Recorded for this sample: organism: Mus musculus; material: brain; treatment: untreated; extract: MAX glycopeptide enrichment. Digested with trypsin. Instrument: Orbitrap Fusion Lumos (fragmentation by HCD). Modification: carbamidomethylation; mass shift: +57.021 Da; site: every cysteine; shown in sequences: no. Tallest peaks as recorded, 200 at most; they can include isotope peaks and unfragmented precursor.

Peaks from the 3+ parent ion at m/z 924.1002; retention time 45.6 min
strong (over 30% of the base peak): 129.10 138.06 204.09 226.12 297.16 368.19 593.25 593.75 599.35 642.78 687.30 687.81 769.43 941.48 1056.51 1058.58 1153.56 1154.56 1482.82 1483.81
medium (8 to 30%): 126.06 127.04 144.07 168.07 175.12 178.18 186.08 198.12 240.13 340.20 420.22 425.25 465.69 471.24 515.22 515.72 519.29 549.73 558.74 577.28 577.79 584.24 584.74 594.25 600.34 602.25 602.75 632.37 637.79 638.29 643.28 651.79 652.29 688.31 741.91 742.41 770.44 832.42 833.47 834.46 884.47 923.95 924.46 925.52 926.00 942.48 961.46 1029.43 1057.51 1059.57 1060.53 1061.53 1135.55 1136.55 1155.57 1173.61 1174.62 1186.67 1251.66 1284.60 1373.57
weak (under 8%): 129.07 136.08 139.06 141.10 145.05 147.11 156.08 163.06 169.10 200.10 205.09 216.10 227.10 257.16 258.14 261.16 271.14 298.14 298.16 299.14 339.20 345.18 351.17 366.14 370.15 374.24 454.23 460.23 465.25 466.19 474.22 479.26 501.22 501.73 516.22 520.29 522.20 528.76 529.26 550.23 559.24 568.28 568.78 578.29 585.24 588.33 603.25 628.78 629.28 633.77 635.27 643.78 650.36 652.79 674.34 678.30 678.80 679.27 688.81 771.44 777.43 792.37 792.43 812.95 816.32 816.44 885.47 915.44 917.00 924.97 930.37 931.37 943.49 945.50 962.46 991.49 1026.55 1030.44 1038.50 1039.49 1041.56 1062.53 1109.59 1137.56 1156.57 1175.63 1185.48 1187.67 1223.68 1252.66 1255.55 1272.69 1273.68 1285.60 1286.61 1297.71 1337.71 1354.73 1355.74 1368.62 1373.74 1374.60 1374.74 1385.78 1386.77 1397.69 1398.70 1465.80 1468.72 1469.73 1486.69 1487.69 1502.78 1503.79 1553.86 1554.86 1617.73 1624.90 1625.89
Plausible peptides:
#1 TMHGHDHNVSSVAIMPN(deam)GDHIVSASR [99%]
Mods: deamidation on N17; Chemical formula: C114H180N38O39S2; Monoisotopic mass: 2769.2711 Da; Intensity explained: 43%; Bond coverage: 18 of 25; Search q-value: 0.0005; Neutral mass: 2769.279 Da
Ions assigned:
175.12,y1+
240.13,int. SVA-H2O
258.14,int. SVA
345.18,int. SSVA
370.15,b3+
420.22,y4+
465.25,int. DHIV
465.69,b8++
466.19,b8++ isotope
471.24,y9++
515.22,b9++
515.72,b9++ isotope
516.22,b9++ 2nd isotope
519.29,y5+
520.29,y5+ isotope
522.20,int. PN(deam)GDH
528.76,y10++
529.26,y10++ isotope
549.73,b10-H2O++
550.23,b10-H2O++ isotope
558.74,b10++
559.24,b10++ isotope
568.28,y11-H2O++
568.78,y11-H2O++ isotope
577.28,y11++
577.79,y11++ isotope
578.29,y11++ 2nd isotope
593.25,b11-H2O++
593.75,b11-H2O++ isotope
594.25,b11-H2O++ 2nd isotope
602.25,b11++
602.75,b11++ isotope
603.25,b11++ 2nd isotope
632.37,y6+
635.27,int. PN(deam)GDHI
642.78,b12-H2O++
643.28,b12-H2O++ isotope
643.78,b12-H2O++ 2nd isotope
651.79,b12++
652.29,b12++ isotope
652.79,b12++ 2nd isotope
678.30,b13-H2O++
678.80,b13-H2O++ isotope
679.27,b6+
687.30,b13++
687.81,b13++ isotope
688.31,b13++ 2nd isotope
688.81,b13++ 3rd isotope
769.43,y7+
770.44,y7+ isotope
771.44,y7+ 2nd isotope
816.32,b7+
930.37,b8+
931.37,b8+ isotope
941.48,y9+
942.48,y9+ isotope
943.49,y9+ 2nd isotope
1029.43,b9+
1030.44,b9+ isotope
1038.50,y10-H2O+
1039.49,y10-NH3+
1056.51,y10+
1057.51,y10+ isotope
1135.55,y11-H2O+
1136.55,y11-H2O+ isotope
1137.56,y11-H2O+ 2nd isotope
1153.56,y11+
1154.56,y11+ isotope
1155.57,y11+ 2nd isotope
1156.57,y11+ 3rd isotope
1284.60,y12+
1285.60,y12+ isotope
1286.61,y12+ 2nd isotope
1397.69,y13+
1398.70,y13+ isotope
1468.72,y14+
1469.73,y14+ isotope
1486.69,b14+
1487.69,b14+ isotope
1617.73,b15+